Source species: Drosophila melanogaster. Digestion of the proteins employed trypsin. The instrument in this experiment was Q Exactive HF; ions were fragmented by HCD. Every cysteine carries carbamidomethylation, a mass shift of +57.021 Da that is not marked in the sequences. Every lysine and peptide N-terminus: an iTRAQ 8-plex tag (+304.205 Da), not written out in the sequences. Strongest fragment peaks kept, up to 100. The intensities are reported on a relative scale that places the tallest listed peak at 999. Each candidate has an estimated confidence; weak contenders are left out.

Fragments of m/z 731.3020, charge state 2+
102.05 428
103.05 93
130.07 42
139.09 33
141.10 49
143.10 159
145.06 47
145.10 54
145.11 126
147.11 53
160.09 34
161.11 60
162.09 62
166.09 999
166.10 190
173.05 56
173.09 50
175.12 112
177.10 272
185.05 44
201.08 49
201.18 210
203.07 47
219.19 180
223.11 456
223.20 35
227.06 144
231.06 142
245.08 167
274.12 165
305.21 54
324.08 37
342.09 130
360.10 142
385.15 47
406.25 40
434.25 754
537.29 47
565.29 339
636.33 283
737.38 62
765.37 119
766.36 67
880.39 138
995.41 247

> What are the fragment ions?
[(166.09, "y1"), (223.11, "y2"), (434.25, "b1"), (565.29, "b2"), (636.33, "b3"), (765.37, "b4"), (880.39, "b5"), (995.41, "b6"), (406.25, "a1"), (537.29, "a2"), (737.38, "a4"), (145.06, "internal DG-CO"), (173.05, "internal DG"), (173.09, "internal AE-CO"), (201.08, "internal AE"), (203.07, "internal DD-CO"), (227.06, "internal ED-H2O"), (231.06, "internal DD"), (245.08, "internal ED"), (342.09, "internal EDD-H2O"), (360.10, "internal EDD"), (102.05, "E immonium"), (305.21, "whole tag")]

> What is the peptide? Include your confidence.
EMAEDDEDGF
Probability correct: 0.99

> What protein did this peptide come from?
Probable 26S proteasome non-ATPase regulatory subunit 3 (Rpn3, P25161), residues 485 to 494.

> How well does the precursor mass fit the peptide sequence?
The mass error is -1.8 ppm, as the calculated m/z is 731.3033.

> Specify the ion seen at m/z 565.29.
It is b2 at m/z 565.29: the first 2 residues (EM), charge 1+.

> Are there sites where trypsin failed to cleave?
No.